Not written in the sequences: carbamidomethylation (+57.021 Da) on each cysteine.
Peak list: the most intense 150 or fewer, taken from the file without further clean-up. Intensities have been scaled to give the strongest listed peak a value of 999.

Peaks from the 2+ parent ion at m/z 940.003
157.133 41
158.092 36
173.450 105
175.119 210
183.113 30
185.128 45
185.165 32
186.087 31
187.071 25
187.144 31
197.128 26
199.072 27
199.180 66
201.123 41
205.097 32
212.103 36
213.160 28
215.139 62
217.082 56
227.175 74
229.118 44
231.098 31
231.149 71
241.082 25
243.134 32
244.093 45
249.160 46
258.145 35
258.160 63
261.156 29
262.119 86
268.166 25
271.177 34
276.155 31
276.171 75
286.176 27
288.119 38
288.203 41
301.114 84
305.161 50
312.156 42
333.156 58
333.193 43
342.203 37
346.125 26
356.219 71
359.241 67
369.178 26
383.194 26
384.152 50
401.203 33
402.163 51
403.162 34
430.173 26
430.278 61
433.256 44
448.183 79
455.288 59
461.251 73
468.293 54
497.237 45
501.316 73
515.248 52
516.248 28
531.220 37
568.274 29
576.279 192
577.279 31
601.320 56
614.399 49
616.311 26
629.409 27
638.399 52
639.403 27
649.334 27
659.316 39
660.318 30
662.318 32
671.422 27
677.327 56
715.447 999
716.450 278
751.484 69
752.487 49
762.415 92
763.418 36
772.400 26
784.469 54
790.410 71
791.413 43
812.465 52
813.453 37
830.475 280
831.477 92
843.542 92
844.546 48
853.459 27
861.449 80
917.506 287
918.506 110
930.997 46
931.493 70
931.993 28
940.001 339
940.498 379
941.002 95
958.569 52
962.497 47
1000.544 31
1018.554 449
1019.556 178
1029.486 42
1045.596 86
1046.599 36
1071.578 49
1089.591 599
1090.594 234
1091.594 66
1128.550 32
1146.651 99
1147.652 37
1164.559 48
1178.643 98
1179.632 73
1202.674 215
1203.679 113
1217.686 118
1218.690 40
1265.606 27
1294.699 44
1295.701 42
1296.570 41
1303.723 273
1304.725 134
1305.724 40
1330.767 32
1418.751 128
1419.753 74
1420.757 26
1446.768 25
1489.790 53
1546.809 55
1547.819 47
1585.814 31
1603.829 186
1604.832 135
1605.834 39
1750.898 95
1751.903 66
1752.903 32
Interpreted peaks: 175.119 y1 +R | 288.203 y2 +I | 359.241 y3 +A | 430.278 y4 +A | 501.316 y5 +A | 614.399 y6 +I | 715.447 y7 +T | 830.475 y8 +N[Deamidated] | 917.506 y9 +S | 1018.554 y10 +T | 1089.591 y11 +A | 1202.674 y12 +L | 1303.723 y13 +T | 1418.751 y14 +D | 1489.790 y15 +A | 1546.809 y16 +G | 1603.829 y17 +G | 1750.898 y18 +F | 276.171 b2 +KF | 333.193 b3 +G | 461.251 b5 +GA | 576.279 b6 +D | 677.327 b7 +T | 790.410 b8 +L | 861.449 b9 +A | 962.497 b10 +T | 1164.559 b12 +SN[Deamidated] | 1265.606 b13 +T | 158.092 y1-NH3 | 271.177 y2-NH3 | 812.465 y8-H2O | 813.453 y8-NH3 | 1000.544 y10-H2O | 1071.578 y11-H2O | 1585.814 y17-H2O | 258.160 b2-H2O | 659.316 b7-H2O | 772.400 b8-H2O | 433.256 a5 | 649.334 a7 | 762.415 a8 | 930.997 precursor-H2O++ | 931.493 precursor-NH3++ | 940.001 precursor++ | 157.133 internal LA-CO | 185.128 internal LA | 186.087 internal GGA | 187.071 internal AD | 187.144 internal TL-CO | 197.128 internal TL-H2O | 199.072 internal DT-H2O | 205.097 internal FG | 215.139 internal TL | 217.082 internal DT | 244.093 internal GAD | 262.119 internal FGG | 268.166 internal TLA-H2O | 286.176 internal TLA | 288.119 internal ADT | 301.114 internal GGAD | 333.156 internal FGGA | 401.203 internal ADTL | 577.279 b6 13C | 660.318 b7-H2O 13C | 716.450 y7 13C | 763.418 a8 13C | 791.413 b8 13C | 831.477 y8 13C | 918.506 y9 13C | 931.993 precursor-NH3++ 13C | 940.498 precursor++ 13C | 941.002 precursor++ 13C2 | 1019.556 y10 13C | 1090.594 y11 13C | 1091.594 y11 13C2 | 1203.679 y12 13C | 1304.725 y13 13C | 1305.724 y13 13C2 | 1419.753 y14 13C | 1420.757 y14 13C2 | 1547.819 y16 13C | 1604.832 y17 13C | 1605.834 y17 13C2 | 1751.903 y18 13C | 1752.903 y18 13C2
Best candidate: KFGGADTLATSN[Deamidated]TIAAAIR (firm, 99%)
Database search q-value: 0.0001
Taxon: Fusobacterium nucleatum
Measured neutral mass: 1877.991 Da

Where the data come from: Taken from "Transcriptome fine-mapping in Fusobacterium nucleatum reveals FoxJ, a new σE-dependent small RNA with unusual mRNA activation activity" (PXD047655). Species of origin: Fusobacterium nucleatum subsp. nucleatum ATCC 23726. Recorded for this sample: strain: ATCC 23726; material: cells; genome: NZ_CP028109.1. Proteins were proteolysed with trypsin. Precursors were fragmented using HCD; instrument: Orbitrap Fusion.